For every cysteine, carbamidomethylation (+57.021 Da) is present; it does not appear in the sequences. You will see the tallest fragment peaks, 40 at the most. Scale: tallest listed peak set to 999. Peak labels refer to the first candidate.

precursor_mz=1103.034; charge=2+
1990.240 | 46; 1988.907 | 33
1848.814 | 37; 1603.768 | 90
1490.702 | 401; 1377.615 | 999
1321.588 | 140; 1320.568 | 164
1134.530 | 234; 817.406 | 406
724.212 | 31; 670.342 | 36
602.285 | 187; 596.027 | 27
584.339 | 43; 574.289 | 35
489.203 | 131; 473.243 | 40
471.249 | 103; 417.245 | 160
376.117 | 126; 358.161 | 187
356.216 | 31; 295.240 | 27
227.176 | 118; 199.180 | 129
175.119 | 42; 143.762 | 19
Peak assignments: [(1377.615, "y13"), (817.406, "y7"), (1490.702, "y14"), (1134.530, "y10"), (358.161, "internal DEI"), (602.285, "b5"), (417.245, "y3"), (489.203, "internal LMDE"), (199.180, "a2"), (376.117, "internal MDE"), (227.176, "b2"), (471.249, "internal DEIL"), (1603.768, "y15"), (175.119, "y1"), (473.243, "b4"), (574.289, "a5"), (356.216, "internal EIL")]
Proposed sequence: LLMDEILGGETTDGEVDLER (very high, 99%)
Calculated mass: 2204.0518 Da | Organism: Trichoplusia ni | Measured neutral mass: 2204.053 Da | Order taken from the database: M3-D4, G8-E10, T11-D13, G14-D17, L18-E19

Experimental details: The study covers Spodoptera frugiperda and Trichoplusia ni. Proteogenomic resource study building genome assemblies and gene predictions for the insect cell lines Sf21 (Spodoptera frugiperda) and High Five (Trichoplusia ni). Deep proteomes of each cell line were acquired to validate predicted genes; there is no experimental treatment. The sample: strain: High Five; material: cells; extract: tryptic peptides, high pH reversed-phase prefractionated; method: MaxQuant Andromeda peak list, HCD FTMS. Proteolytic enzyme: trypsin. These are deconvoluted peaks, so an ion of higher charge, the precursor included, can appear at its 1+ m/z.